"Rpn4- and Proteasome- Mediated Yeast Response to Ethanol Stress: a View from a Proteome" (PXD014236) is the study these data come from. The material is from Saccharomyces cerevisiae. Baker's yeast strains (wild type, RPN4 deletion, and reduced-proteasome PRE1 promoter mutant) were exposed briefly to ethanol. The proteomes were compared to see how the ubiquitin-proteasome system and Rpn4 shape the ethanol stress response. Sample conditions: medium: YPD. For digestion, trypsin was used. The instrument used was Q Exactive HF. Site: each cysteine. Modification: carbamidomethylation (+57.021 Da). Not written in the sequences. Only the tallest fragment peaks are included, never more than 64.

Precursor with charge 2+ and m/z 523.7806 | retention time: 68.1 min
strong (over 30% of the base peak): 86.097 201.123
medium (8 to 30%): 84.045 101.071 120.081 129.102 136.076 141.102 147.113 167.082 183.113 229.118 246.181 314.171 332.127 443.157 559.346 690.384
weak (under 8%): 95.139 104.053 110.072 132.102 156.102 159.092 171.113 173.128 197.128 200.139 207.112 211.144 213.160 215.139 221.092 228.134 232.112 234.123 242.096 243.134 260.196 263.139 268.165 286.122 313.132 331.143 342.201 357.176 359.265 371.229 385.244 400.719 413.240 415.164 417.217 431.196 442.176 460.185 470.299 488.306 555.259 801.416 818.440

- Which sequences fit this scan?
  DLQMAELVK
P(correct): 99%

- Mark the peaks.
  [(147.113, "y1"), (246.181, "y2"), (359.265, "y3"), (488.306, "y4"), (559.346, "y5"), (690.384, "y6"), (818.440, "y7"), (229.118, "b2"), (357.176, "b3"), (129.102, "y1-18"), (470.299, "y4-18"), (801.416, "y7-17"), (400.719, "y7-18(2+)"), (201.123, "a2"), (213.160, "internal-LV"), (215.139, "internal-EL-28"), (243.134, "internal-EL"), (314.171, "internal-AEL"), (331.143, "internal-QMA"), (332.127, "internal-MAE"), (342.201, "internal-ELV"), (413.240, "internal-AELV"), (460.185, "internal-QMAE"), (84.045, "immonium E-18"), (86.097, "immonium L/I"), (101.071, "immonium Q"), (104.053, "immonium M")]

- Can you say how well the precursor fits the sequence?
  The mass error is -1.1 ppm, as the calculated m/z is 523.7812.

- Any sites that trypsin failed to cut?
  The peptide contains none.

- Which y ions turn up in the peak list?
  y1, y2, y3, y4, y5, y6 and y7.

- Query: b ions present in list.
  b2 and b3.